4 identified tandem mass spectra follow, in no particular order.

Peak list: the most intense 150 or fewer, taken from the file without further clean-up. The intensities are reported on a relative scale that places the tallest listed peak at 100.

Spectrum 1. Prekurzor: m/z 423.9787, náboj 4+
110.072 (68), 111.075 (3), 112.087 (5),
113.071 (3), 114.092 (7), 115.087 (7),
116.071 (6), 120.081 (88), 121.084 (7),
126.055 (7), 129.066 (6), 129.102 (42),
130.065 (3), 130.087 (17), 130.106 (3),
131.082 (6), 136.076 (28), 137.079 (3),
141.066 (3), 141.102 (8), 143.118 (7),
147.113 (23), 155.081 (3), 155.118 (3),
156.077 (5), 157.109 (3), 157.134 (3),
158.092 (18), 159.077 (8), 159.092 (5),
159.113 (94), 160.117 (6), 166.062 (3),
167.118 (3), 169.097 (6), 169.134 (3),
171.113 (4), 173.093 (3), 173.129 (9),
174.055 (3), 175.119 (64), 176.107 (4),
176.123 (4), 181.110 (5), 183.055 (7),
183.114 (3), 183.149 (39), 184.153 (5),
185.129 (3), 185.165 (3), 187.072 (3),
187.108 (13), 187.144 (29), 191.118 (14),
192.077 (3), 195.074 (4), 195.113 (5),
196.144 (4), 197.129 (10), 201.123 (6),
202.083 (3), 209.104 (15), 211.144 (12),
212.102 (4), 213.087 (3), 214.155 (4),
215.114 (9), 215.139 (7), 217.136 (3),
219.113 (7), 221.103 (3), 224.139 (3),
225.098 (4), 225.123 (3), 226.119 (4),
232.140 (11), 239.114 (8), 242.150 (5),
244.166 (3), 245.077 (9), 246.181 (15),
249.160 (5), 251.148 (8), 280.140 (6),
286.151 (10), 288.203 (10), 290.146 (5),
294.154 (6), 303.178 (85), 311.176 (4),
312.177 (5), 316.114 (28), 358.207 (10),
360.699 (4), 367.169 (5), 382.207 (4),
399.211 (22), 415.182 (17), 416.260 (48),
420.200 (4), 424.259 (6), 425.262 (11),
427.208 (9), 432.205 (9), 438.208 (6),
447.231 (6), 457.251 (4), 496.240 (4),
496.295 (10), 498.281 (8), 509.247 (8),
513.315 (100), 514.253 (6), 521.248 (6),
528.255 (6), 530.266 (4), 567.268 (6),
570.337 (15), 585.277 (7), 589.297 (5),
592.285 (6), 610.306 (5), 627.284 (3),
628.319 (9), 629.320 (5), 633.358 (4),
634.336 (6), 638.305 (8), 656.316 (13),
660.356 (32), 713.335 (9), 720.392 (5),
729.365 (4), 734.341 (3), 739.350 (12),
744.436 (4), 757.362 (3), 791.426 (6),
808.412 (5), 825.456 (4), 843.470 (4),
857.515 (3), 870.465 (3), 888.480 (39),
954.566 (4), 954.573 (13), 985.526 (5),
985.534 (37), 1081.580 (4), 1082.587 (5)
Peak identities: 175.119 -> y1 +R; 312.177 -> y2 +H; 496.295 -> y4 +AL; 633.358 -> y5 +H; 720.392 -> y6 +S; 360.699 -> y6++; 791.426 -> y7 +A; 888.480 -> y8 +P; 985.534 -> y9 +P; 1082.587 -> y10 +P; 242.150 -> b2 +QL; 157.109 -> y1-H2O; 158.092 -> y1-NH3; 870.465 -> y8-H2O; 224.139 -> b2-H2O; 225.123 -> b2-NH3; 382.207 -> b4-H2O; 214.155 -> a2; 110.072 -> imm H; 112.087 -> imm R-NH3; 111.075 -> imm H isotope; 176.123 -> y1 isotope
Call: QLSANPPPPASHALHR [confident]
Modifications: none
Formula: C74H117N25O21
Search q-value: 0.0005

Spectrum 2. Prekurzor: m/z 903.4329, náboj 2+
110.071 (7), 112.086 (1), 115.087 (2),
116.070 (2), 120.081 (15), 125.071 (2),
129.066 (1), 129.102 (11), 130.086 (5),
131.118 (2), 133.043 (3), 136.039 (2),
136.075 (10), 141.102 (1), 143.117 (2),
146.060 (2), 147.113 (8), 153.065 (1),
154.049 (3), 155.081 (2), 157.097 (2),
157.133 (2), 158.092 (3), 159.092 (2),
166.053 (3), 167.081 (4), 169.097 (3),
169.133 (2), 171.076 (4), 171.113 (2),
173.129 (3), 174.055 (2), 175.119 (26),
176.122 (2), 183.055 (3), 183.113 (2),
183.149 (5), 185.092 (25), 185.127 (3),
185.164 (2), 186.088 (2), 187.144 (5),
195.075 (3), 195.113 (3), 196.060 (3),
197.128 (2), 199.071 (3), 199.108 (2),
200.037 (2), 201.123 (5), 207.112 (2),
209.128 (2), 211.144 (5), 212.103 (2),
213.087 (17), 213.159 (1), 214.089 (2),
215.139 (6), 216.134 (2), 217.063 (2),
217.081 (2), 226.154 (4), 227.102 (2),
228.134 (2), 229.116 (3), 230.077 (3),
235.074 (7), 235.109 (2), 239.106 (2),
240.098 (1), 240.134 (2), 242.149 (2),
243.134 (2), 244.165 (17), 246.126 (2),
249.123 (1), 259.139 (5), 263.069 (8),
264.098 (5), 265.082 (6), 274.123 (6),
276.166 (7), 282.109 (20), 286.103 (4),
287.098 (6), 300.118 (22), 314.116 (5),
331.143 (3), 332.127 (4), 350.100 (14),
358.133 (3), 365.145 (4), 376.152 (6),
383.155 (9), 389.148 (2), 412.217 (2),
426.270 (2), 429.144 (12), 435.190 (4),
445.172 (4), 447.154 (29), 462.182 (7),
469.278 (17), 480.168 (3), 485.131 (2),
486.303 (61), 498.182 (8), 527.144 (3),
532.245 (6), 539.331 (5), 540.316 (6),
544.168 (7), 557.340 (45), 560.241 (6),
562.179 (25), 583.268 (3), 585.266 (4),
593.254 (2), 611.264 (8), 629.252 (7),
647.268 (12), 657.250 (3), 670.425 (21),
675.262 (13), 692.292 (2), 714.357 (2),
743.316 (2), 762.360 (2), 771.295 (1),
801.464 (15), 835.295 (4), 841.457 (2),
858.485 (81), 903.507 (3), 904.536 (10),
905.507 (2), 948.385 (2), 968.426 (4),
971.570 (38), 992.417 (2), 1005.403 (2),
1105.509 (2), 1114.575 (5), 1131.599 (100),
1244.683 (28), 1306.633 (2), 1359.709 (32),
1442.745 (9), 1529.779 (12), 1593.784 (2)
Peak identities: 175.119 -> y1 +R; 276.166 -> y2 +T; 486.303 -> y4 +PL; 557.340 -> y5 +A; 670.425 -> y6 +I; 801.464 -> y7 +M; 858.485 -> y8 +G; 971.570 -> y9 +L; 1131.599 -> y10 +C[+57.0215]; 1244.683 -> y11 +I; 1359.709 -> y12 +D; 1593.784 -> y14 +SM[+15.9949]; 213.087 -> b2 +DP; 300.118 -> b3 +S; 447.154 -> b4 +M[+15.9949]; 562.179 -> b5 +D; 675.262 -> b6 +I; 835.295 -> b7 +C[+57.0215]; 948.385 -> b8 +L; 1005.403 -> b9 +G; 158.092 -> y1-NH3; 259.139 -> y2-NH3; 469.278 -> y4-NH3; 539.331 -> y5-H2O; 540.316 -> y5-NH3; 841.457 -> y8-NH3; 1114.575 -> y10-NH3; 1442.745 -> y13-CH4SO; 1529.779 -> y14-CH4SO; 195.075 -> b2-H2O; 282.109 -> b3-H2O; 383.155 -> b4-CH4SO; 429.144 -> b4-H2O; 498.182 -> b5-CH4SO; 544.168 -> b5-H2O; 611.264 -> b6-CH4SO; 657.250 -> b6-H2O; 771.295 -> b7-CH4SO; 185.092 -> a2; 647.268 -> a6; 141.102 -> int AP-CO; 143.117 -> int LG-CO; 157.133 -> int IA-CO; 169.097 -> int AP; 171.113 -> int LG; 183.149 -> int PL-CO; 185.127 -> int IA; 187.144 -> int LT-CO; 197.128 -> int LT-H2O; 201.123 -> int DI-CO; 211.144 -> int PL; 215.139 -> int LT; 217.063 -> int SM[+15.9949]-H2O; 229.116 -> int DI; 235.074 -> int SM[+15.9949]; 246.126 -> int IC[+57.0215]-CO; 263.069 -> int M[+15.9949]D; 274.123 -> int IC[+57.0215]; 314.116 -> int PSM[+15.9949]-H2O; 331.143 -> int C[+57.0215]LG; 332.127 -> int PSM[+15.9949]; 350.100 -> int SM[+15.9949]D; 376.152 -> int M[+15.9949]DI; 389.148 -> int DIC[+57.0215]; 462.182 -> int C[+57.0215]LGM; 560.241 -> int PSM[+15.9949]DI; 112.086 -> imm R-NH3; 133.043 -> imm C(cam); 176.122 -> y1 isotope; 214.089 -> b2 isotope
Call: DPSM[+15.9949]DIC[+57.0215]LGMIAPLTR [confident]
Modifications: oxidation on M4 and carbamidomethylation on C7
Formula: C75H128N20O25S3
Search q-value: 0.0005

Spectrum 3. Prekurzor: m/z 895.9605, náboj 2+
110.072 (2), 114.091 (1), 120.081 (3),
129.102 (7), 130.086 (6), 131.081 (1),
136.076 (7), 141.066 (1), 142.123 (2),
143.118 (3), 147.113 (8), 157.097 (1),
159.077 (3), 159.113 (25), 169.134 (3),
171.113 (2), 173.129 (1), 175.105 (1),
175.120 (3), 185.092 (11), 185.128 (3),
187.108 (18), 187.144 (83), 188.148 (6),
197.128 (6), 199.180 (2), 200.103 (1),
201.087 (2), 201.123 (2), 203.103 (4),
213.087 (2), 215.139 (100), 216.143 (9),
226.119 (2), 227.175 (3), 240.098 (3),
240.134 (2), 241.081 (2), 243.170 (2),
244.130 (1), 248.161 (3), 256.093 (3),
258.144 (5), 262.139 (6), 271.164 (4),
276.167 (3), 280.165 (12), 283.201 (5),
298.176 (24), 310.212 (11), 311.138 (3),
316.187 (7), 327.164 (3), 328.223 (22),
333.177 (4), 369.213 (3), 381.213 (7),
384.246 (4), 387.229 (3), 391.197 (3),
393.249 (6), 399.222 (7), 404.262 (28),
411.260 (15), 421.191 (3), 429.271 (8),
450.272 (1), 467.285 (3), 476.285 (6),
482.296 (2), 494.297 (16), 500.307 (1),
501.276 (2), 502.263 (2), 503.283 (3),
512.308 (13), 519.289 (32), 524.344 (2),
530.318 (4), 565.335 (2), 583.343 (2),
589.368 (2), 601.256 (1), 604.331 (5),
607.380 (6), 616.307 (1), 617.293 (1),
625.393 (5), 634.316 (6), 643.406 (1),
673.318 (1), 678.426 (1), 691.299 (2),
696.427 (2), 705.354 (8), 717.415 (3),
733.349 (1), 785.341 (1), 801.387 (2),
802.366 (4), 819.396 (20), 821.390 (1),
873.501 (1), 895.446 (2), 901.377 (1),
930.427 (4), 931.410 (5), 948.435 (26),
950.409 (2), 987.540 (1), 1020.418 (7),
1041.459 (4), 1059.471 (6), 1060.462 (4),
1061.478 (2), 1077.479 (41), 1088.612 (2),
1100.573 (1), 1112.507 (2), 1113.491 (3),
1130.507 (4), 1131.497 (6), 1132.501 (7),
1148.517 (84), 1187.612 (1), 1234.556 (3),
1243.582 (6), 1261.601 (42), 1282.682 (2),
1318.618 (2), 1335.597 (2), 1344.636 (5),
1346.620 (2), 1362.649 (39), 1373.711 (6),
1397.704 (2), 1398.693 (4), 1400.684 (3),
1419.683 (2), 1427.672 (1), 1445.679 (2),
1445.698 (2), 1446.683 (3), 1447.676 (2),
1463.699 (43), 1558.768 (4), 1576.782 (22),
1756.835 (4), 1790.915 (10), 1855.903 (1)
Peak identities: 147.113 -> y1 +K; 248.161 -> y2 +T; 404.262 -> y3 +R; 519.289 -> y4 +D; 634.316 -> y5 +D; 705.354 -> y6 +A; 819.396 -> y7 +N; 948.435 -> y8 +E; 1077.479 -> y9 +E; 1148.517 -> y10 +A; 1261.601 -> y11 +L; 1362.649 -> y12 +T; 1463.699 -> y13 +T; 1576.782 -> y14 +L; 215.139 -> b2 +TL; 328.223 -> b3 +L; 429.271 -> b4 +T; 530.318 -> b5 +T; 643.406 -> b6 +L; 129.102 -> y1-H2O; 130.086 -> y1-NH3; 501.276 -> y4-H2O; 502.263 -> y4-NH3; 616.307 -> y5-H2O; 617.293 -> y5-NH3; 801.387 -> y7-H2O; 802.366 -> y7-NH3; 930.427 -> y8-H2O; 931.410 -> y8-NH3; 1059.471 -> y9-H2O; 1130.507 -> y10-H2O; 1131.497 -> y10-NH3; 1243.582 -> y11-H2O; 1344.636 -> y12-H2O; 673.318 -> y12-NH3++; 1445.679 -> y13-H2O; 1446.683 -> y13-NH3; 1558.768 -> y14-H2O; 197.128 -> b2-H2O; 310.212 -> b3-H2O; 411.260 -> b4-H2O; 512.308 -> b5-H2O; 625.393 -> b6-H2O; 696.427 -> b7-H2O; 187.144 -> a2; 1790.915 -> p; 185.092 -> int TT-H2O; 185.128 -> int LA; 199.180 -> int LL-CO; 201.087 -> int AE; 203.103 -> int TT; 227.175 -> int LL; 298.176 -> int LTT-H2O; 316.187 -> int LTT; 188.148 -> a2 isotope; 216.143 -> b2 isotope; 1132.501 -> y10-NH3 isotope; 1447.676 -> y13-NH3 isotope
Call: TLLTTLAEENADDRTK [confident]
Modifications: none
Formula: C74H127N21O30
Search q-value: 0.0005
Source protein: Protein BCCIP homolog (LOC118270656, A0A2H1X1Z7)
Protein's organism: Spodoptera frugiperda

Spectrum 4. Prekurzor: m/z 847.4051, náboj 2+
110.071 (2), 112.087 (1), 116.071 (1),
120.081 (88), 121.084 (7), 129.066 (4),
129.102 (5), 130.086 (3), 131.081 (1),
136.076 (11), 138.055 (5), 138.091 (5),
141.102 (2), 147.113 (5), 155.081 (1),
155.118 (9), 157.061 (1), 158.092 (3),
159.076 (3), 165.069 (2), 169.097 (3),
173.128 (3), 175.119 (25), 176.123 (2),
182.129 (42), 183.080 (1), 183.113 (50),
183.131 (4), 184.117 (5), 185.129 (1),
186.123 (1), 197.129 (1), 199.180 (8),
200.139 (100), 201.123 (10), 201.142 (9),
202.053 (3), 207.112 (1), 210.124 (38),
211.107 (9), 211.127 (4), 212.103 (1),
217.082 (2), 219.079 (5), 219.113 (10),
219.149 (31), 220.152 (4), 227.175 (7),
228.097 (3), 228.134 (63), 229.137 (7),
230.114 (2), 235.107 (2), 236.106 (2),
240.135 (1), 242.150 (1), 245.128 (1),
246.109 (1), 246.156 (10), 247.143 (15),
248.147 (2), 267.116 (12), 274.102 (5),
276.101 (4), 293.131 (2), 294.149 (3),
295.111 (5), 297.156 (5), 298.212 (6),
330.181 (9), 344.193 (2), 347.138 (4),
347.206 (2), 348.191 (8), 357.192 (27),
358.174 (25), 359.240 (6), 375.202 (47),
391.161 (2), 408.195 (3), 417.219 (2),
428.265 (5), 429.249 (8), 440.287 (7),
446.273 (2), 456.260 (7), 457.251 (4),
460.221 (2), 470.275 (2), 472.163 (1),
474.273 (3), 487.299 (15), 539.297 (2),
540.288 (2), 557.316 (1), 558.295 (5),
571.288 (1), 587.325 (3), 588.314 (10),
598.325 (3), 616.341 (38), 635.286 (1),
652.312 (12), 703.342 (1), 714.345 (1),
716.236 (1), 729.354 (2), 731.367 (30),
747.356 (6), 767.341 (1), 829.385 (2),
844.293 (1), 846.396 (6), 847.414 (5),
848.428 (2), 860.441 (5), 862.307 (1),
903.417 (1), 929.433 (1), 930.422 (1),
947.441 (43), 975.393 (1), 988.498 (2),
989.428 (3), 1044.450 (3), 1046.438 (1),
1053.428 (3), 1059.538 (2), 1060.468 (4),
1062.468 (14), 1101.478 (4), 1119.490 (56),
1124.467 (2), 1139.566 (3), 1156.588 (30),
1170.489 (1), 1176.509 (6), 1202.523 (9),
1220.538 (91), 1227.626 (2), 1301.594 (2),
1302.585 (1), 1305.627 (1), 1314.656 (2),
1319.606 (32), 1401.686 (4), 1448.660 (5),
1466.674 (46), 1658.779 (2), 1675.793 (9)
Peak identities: 175.119 -> y1 +R; 246.156 -> y2 +A; 359.240 -> y3 +L; 487.299 -> y4 +Q; 616.341 -> y5 +E; 731.367 -> y6 +D; 947.441 -> y8 +TD; 1062.468 -> y9 +D; 1119.490 -> y10 +G; 1220.538 -> y11 +T; 1319.606 -> y12 +V; 1466.674 -> y13 +F; 228.134 -> b2 +QV; 375.202 -> b3 +F; 474.273 -> b4 +V; 1448.660 -> b13; 158.092 -> y1-NH3; 470.275 -> y4-NH3; 598.325 -> y5-H2O; 714.345 -> y6-NH3; 929.433 -> y8-H2O; 930.422 -> y8-NH3; 1044.450 -> y9-H2O; 1101.478 -> y10-H2O; 1202.523 -> y11-H2O; 1301.594 -> y12-H2O; 210.124 -> b2-H2O; 211.107 -> b2-NH3; 357.192 -> b3-H2O; 358.174 -> b3-NH3; 456.260 -> b4-H2O; 558.295 -> b5-NH3; 729.354 -> b7-H2O; 200.139 -> a2; 347.206 -> a3; 446.273 -> a4; 131.081 -> int TG-CO; 159.076 -> int TG; 173.128 -> int VT-CO; 183.113 -> int VT-H2O; 185.129 -> int LA; 201.123 -> int VT; 217.082 -> int DT; 219.149 -> int VF-CO; 242.150 -> int QL; 247.143 -> int VF; 274.102 -> int TGD; 330.181 -> int FVT-H2O; 348.191 -> int FVT; 112.087 -> imm R-NH3; 120.081 -> imm F; 121.084 -> imm F isotope; 176.123 -> y1 isotope; 184.117 -> int VT-H2O isotope; 201.142 -> a2 isotope; 211.127 -> b2-H2O isotope; 220.152 -> int VF-CO isotope; 229.137 -> b2 isotope; 248.147 -> int VF isotope; 1302.585 -> y12-H2O isotope
Call: QVFVTGDTDDEQLAR [confident]
Modifications: none
Formula: C71H112N20O28
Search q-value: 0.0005

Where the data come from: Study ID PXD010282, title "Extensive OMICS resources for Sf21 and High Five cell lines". The study covers Spodoptera frugiperda and Trichoplusia ni. Protease used: trypsin. Fragment m/z values are singly charged equivalents where a charge could be assigned, and as recorded otherwise.